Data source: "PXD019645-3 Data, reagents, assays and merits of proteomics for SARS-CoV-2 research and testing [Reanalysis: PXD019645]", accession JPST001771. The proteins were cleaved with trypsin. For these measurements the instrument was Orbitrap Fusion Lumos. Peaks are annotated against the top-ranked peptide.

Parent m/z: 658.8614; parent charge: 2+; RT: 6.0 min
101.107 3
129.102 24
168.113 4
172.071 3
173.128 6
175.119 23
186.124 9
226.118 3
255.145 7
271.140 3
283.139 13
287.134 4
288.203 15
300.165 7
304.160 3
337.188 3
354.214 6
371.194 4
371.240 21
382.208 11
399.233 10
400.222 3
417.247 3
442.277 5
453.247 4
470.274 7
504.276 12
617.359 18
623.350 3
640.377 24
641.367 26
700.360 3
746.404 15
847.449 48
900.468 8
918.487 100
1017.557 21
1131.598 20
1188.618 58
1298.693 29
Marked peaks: y(1) = 175.119, y(2) = 304.160, y(3) = 417.247, y(4) = 504.276, y(5) = 617.359, y(6) = 746.404, y(7) = 847.449, y(8) = 918.487, y(9) = 1017.557, y(10) = 1131.598, y(11) = 1188.618, b(2) = 186.124, b(3) = 300.165, b(4) = 399.233, b(5) = 470.274, b(7) = 700.360, b(9) = 900.468, y(2)-NH3 = 287.134, y(3)-NH3 = 400.222, b(2)-H2O = 168.113, b(3)-NH3 = 283.139, b(4)-NH3 = 382.208, b(5)-NH3 = 453.247, a(1) = 101.107, a(4) = 371.240, a(5) = 442.277, int. GN = 172.071, int. GNV = 271.140
Best match: KGNVATEISIER
Probability correct: 0.99
Other contenders: nothing close
Chemical formula: C55H97N17O20 | Theoretical neutral mass: 1315.7096 Da | Matched intensity: 74% | Cleavages seen: 11 of 11 | Order taken from the database: none